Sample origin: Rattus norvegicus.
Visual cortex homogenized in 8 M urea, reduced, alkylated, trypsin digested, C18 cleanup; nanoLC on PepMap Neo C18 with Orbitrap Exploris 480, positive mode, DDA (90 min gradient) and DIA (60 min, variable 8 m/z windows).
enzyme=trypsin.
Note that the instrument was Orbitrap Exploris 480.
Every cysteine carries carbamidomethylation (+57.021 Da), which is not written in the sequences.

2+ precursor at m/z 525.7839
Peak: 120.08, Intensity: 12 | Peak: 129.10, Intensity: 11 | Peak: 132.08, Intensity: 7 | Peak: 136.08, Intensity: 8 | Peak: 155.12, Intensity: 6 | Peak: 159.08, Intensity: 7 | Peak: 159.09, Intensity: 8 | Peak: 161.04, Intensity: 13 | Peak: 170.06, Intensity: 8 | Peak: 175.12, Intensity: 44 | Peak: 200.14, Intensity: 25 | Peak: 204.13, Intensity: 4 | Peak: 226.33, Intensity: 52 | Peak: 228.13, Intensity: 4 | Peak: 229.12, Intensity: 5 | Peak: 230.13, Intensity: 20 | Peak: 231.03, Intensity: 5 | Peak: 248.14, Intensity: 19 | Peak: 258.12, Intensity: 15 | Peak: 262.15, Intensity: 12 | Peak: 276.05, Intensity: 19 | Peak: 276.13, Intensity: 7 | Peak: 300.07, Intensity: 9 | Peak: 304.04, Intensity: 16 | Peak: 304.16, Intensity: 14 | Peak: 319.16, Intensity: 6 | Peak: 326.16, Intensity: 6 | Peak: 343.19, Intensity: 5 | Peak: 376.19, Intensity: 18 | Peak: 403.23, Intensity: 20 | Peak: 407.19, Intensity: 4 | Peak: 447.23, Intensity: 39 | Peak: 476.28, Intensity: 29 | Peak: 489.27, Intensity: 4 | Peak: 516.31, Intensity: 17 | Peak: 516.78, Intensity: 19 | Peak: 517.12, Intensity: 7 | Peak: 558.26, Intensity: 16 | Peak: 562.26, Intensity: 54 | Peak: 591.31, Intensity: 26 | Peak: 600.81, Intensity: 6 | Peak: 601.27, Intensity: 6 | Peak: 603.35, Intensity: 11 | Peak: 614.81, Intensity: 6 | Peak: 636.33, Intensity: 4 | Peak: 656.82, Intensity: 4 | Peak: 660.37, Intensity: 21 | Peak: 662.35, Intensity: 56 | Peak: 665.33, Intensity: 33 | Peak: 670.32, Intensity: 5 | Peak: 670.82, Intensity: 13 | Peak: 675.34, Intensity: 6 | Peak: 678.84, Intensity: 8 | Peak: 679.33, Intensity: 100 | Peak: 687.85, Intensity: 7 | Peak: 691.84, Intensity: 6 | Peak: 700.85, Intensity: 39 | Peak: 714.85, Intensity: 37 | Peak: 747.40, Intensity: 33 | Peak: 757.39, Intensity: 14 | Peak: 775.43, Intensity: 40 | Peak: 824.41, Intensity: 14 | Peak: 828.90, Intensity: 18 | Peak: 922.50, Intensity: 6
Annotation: 175.12 y1, 476.28 y4, 591.31 y5, 662.35 y6, 775.43 y7, 922.50 y8, 276.13 b2, 230.13 y4-NH3++, 258.12 b2-H2O, 248.14 a2, 516.78 p-H2O++, 120.08 imm F
Peptide: QFIADSTLR
Confidence in the match: very strong, 99%
PTMs: none
Molecular formula: C46H75N13O15
Theoretical neutral mass: 1049.5506 Da
Bonds covered: 6 of 8
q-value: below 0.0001
Organism: Rattus norvegicus
Observed mass: 1049.553 Da
Probably co-isolated: WREEQTERLEALDANSR, 4+, precursor 526.51. Ions: 262.15 y2, 343.19 b2, 376.19 y3, 447.23 y4, 562.26 y5, 601.27 b4, 675.34 y6